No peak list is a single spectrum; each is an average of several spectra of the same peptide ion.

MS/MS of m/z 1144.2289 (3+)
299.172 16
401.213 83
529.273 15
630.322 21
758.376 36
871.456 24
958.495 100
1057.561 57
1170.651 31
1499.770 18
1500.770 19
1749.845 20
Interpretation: VAQALDDLQNAQN[Deamidated]DLASYNSQLVSLQTQPER
Confidence: tentative, 40%
Lower-ranked matches: VAQALDDLQN[Deamidated]AQNDLASYNSQLVSLQTQPER, tentative, 40%; VAQALDDLQNAQNDLASYN[Deamidated]SQLVSLQTQPER, doubtful, 15%
Organism: Escherichia coli
Peak assignments for the leading candidate: {"299.172": "b3", "401.213": "y3", "529.273": "y4", "630.322": "y5", "758.376": "y6", "871.456": "y7", "958.495": "y8", "1057.561": "y9", "1170.651": "y10", "1499.770": "y13", "1500.770": "y13 M+1", "1749.845": "y15"}

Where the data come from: Species sampled: Escherichia coli. Fragmentation was carried out by HCD.